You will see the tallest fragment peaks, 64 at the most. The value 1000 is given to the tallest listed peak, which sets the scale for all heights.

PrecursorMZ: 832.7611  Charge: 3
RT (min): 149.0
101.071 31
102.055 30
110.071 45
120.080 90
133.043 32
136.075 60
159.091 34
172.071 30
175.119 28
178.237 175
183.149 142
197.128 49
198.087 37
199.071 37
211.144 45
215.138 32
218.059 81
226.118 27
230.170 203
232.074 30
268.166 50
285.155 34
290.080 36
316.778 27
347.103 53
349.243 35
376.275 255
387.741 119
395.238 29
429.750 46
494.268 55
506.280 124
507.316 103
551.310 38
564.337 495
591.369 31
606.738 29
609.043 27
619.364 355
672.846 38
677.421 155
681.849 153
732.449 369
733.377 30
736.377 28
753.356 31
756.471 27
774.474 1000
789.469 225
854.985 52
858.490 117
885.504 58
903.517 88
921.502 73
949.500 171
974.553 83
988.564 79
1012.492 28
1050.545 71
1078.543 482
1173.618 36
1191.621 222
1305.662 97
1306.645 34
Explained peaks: 376.275 -> y1 | 507.316 -> y2 | 564.337 -> y3 | 677.421 -> y4 | 774.474 -> y5 | 387.741 -> y5++ | 903.517 -> y6 | 974.553 -> y7 | 506.280 -> b2 | 619.364 -> b3 | 732.449 -> b4 | 789.469 -> b5 | 949.500 -> b6 | 1078.543 -> b7 | 1191.621 -> b8 | 1305.662 -> b9 | 885.504 -> y6-H2O | 1173.618 -> b8-H2O | 349.243 -> a1 | 591.369 -> a3 | 921.502 -> a6 | 1050.545 -> a7 | 172.071 -> internal NG | 183.149 -> internal PL-CO | 211.144 -> internal PL | 218.059 -> internal GC(+57.02) | 232.074 -> internal C(+57.02)A | 268.166 -> internal PLG | 285.155 -> internal LNG | 290.080 -> internal C(+57.02)E | 347.103 -> internal GC(+57.02)E | 102.055 -> E immonium | 120.080 -> F immonium | 133.043 -> C(cam) immonium | 230.170 -> whole tag
Sequence: (+229.16)-FELLGC(+57.02)ELNGC(+57.02)AEPLGMK(+229.16) - near certain
Calculated mass: 2495.2628 Da
Precursor mass error: -0.5 ppm
Intensity explained: 79%
Cleavages seen: 15 of 17
Source protein: Milk fat globule EGF and factor V/VIII domain containing (MFGE8, A0ABI7YUF9)
Position in protein: 255-272
Protein's organism: Felis catus
Measured neutral mass: 2495.261 Da

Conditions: Taxonomy: Felis catus. Digestion: trypsin. Measurements were performed with Orbitrap Fusion Lumos as the instrument.